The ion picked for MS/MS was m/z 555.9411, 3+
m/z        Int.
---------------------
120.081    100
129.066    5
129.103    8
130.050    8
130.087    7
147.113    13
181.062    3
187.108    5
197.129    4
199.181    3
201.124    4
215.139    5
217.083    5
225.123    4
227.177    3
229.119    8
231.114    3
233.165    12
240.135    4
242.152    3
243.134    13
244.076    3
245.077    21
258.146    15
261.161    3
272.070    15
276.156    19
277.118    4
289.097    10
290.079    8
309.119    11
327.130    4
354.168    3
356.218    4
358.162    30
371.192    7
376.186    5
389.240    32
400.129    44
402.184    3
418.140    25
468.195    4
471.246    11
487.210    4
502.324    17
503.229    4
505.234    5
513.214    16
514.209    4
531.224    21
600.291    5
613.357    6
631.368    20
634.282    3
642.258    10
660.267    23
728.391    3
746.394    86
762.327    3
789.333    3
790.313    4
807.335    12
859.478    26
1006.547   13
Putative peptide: EC(+57.02)QLEFLDEILEK [secure]
Mods: carbamidomethylation on C2
Chemical formula: C73H116N16O26S
Precursor mass error: +2.8 ppm
Intensity explained: 90%
Bond coverage: 11 of 12
Taxon: Photorhabdus laumondii
Order not fixed by the main ion series: E1-C2
Fragment matches:
imm. F	120.081
y1-H2O	129.103
y1-NH3	130.087
y1	147.113
int(IL-CO)	199.181
int(LD-CO)	201.124
int(LE-CO)	215.139
int(DE-CO)	217.083
int(LE-H2O)	225.123
int(IL)	227.177
int(LD)	229.119
int(FL-CO)	233.165
int(QL)	242.152
int(LE)	243.134
int(DE)	245.077
y2-H2O	258.146
int(FL)	261.161
b2-H2O	272.070
y2	276.156
int(EF)	277.118
int(C(+57.02)Q)	289.097
b2	290.079
int(EIL)	356.218
int(LDE)	358.162
int(QLE)	371.192
int(FLD)	376.186
y3	389.240
b3-H2O	400.129
int(C(+57.02)QL)	402.184
b3	418.140
int(LDEI)	471.246
y4	502.324
a4	503.229
int(EFLD)	505.234
b4-H2O	513.214
b4-H2O M+1	514.209
b4	531.224
y5-H2O	613.357
y5	631.368
b5-H2O	642.258
b5	660.267
y6-H2O	728.391
y6	746.394
b6-NH3	790.313
b6	807.335
y7	859.478
y8	1006.547

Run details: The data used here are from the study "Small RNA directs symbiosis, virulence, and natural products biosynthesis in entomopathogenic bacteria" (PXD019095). Sampled organism(s): Photorhabdus laumondii. The proteins underwent trypsin digestion. What were the spectra measured on? Q Exactive.